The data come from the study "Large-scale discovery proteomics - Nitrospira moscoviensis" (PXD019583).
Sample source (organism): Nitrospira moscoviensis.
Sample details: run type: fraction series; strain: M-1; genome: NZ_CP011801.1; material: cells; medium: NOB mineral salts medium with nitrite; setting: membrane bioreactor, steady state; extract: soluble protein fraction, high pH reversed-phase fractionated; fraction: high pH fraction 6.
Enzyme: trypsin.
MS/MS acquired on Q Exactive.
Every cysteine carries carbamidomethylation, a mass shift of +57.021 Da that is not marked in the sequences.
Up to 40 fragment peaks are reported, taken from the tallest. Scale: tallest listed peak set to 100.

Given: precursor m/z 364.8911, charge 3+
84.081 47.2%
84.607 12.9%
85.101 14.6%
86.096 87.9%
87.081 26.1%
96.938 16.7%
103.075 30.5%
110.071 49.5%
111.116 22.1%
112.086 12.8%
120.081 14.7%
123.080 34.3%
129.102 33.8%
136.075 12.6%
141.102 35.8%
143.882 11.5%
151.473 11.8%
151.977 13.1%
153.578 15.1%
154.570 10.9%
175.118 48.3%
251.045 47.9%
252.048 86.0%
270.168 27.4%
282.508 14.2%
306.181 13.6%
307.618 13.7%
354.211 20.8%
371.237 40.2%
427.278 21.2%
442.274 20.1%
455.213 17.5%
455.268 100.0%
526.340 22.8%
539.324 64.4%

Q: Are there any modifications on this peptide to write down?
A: No.

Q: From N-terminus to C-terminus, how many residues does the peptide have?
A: 10 residues long.

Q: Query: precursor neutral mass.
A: 1091.651 Da, found by subtracting 1.00728 from the m/z and multiplying the difference by 3.

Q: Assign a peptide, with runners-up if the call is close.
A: RLANVPAPVR
Probability correct: 99%

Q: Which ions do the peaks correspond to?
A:
175.118,y1
371.237,y3
442.274,y4
539.324,y5
270.168,y5++
455.268,b4
354.211,y3-NH3
86.096,Imm-L/I
112.086,Imm-R-NH3

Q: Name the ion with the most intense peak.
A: At m/z 455.268 the ion is b4, which denotes the first 4 residues (RLAN), charge 1+.